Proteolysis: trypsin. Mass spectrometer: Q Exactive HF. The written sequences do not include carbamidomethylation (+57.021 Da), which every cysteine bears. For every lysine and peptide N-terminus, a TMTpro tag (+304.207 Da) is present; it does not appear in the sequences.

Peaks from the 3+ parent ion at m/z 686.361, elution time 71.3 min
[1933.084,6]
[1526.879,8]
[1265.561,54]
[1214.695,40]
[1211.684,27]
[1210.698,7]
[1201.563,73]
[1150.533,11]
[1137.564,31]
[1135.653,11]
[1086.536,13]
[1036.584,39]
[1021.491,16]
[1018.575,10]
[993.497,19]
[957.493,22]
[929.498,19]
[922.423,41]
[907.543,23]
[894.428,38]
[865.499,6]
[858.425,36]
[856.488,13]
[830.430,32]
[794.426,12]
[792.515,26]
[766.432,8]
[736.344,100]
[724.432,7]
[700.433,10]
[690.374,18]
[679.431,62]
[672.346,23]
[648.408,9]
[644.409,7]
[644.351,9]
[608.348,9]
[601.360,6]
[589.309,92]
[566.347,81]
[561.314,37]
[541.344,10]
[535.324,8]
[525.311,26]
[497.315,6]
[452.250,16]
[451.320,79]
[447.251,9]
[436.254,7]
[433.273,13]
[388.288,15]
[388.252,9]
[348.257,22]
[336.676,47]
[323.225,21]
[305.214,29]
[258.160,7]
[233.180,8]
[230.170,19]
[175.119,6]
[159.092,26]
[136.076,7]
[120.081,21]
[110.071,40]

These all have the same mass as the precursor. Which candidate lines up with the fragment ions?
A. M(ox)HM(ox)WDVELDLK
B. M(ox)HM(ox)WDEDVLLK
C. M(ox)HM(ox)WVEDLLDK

Choice C, M(ox)HM(ox)WVEDLLDK.

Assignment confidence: 99%
Assigned peaks: 110.071 is imm H, 159.092 is imm W, 305.214 is tag ion, 388.252 is y4-NH3++, 451.320 is y1, 452.250 is b1, 525.311 is b2-CH4SO, 561.314 is a2, 566.347 is y2, 589.309 is b2, 672.346 is b3-CH4SO, 679.431 is y3, 736.344 is b3, 792.515 is y4, 858.425 is b4-CH4SO, 894.428 is a4, 907.543 is y5, 922.423 is b4, 957.493 is b5-CH4SO, 993.497 is a5, 1018.575 is y6-H2O, 1021.491 is b5, 1036.584 is y6, 1086.536 is b6-CH4SO, 1135.653 is y7, 1150.533 is b6, 1201.563 is b7-CH4SO, 1265.561 is b7